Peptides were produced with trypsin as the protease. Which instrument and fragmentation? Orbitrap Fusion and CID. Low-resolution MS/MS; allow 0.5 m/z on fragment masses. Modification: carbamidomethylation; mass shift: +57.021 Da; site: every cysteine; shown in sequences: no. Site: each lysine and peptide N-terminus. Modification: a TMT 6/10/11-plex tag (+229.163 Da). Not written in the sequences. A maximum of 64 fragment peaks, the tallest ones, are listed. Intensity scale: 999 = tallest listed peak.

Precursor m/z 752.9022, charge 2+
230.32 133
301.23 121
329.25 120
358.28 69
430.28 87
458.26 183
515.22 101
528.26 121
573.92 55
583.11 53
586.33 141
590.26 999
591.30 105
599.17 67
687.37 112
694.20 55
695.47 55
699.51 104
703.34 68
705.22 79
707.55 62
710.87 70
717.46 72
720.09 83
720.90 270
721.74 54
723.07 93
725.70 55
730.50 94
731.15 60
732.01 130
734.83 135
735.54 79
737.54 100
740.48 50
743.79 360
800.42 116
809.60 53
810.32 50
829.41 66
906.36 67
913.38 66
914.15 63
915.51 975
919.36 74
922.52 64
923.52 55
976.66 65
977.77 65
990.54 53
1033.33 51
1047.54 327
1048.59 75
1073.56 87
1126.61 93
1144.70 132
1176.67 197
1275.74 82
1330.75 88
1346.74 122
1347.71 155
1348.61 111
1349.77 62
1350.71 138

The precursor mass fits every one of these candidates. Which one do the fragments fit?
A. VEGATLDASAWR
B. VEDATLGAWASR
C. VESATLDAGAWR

Selected: A, VEGATLDASAWR.

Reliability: 0.99
Annotation:
590.26	y5
705.22	y6
919.36	y8
990.54	y9
1047.54	y10
1176.67	y11
329.25	b1
458.26	b2
515.22	b3
586.33	b4
687.37	b5
800.42	b6
915.51	b7
1073.56	b9
1144.70	b10
1330.75	b11
1126.61	b10-18
301.23	a1
430.28	a2
743.79	precursor-18^2
591.30	y5+i
1048.59	y10+i